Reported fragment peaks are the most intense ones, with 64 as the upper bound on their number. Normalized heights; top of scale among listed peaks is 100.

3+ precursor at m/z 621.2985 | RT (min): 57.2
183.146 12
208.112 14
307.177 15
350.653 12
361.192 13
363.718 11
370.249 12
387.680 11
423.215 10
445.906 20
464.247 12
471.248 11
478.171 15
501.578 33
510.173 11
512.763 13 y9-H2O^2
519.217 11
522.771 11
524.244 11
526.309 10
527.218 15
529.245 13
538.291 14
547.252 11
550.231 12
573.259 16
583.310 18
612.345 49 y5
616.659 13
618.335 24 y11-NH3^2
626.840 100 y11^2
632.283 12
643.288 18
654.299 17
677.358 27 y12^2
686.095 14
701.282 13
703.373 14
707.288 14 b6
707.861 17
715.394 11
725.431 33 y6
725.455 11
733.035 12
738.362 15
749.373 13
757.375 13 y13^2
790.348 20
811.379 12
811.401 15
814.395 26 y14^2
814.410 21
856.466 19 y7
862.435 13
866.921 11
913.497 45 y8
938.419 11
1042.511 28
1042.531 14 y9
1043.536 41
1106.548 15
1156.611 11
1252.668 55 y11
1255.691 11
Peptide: SFNC(+57.02)TPIEGMLSHQLK (high, 99%)
Mods: carbamidomethylation on C4 | Calculated monoisotopic mass: 1860.8862 Da | Error: -6.7 ppm | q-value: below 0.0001 | Observed mass: 1860.874 Da

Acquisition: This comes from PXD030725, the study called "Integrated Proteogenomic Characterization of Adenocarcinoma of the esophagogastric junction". Species: Homo sapiens. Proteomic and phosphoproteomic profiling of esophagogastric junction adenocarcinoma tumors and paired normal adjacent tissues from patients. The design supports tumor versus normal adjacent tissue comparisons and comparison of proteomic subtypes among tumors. Sample details: material: esophagogastric junction tissue. Digestion of the proteins employed trypsin. Run on autoflex.